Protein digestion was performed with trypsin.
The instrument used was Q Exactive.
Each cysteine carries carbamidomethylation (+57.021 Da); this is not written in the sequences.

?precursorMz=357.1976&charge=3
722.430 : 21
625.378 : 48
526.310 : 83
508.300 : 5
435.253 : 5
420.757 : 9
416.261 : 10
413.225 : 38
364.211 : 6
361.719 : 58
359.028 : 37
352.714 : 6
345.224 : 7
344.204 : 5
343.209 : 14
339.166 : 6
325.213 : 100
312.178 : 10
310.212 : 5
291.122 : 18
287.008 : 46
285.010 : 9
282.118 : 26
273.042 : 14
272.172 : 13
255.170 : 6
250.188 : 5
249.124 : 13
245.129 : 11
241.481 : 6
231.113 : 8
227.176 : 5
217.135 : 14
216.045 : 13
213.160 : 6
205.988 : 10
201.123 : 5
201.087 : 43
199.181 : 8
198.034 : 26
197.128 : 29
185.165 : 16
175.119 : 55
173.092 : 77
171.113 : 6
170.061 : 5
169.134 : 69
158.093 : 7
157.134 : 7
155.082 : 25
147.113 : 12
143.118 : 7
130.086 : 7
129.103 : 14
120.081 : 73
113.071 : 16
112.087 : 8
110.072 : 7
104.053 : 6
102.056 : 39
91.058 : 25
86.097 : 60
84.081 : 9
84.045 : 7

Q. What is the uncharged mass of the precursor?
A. Multiplying (m/z − 1.00728) by 3 gives a neutral mass of 1068.571 Da.

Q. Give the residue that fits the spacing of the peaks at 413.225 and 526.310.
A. A residue mass of 113.084, that of leucine or isoleucine (L/I), matches the observed gap of 113.085.

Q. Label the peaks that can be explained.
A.
y1 +R	175.119
y2 +H	312.178
y3 +T	413.225
y4 +L	526.310
y5 +V	625.378
y6 +P	722.430
y6++	361.719
y6+++	241.481
y7++ +F	435.253
b2 +AE	201.087
y1-NH3	158.093
y4-H2O	508.300
y6-H2O++	352.714
a2	173.092
PV-CO internal	169.134
VL-CO internal	185.165
PV internal	197.128
VL internal	213.160
FP-CO internal	217.135
FP internal	245.129
PVL internal	310.212
imm E-H2O	84.045
imm L/I	86.097
imm E	102.056
imm H	110.072
imm R-NH3	112.087
imm F	120.081

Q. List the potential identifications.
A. AEFPVLTHR
Chance of being right: 0.99
Other candidates: none in contention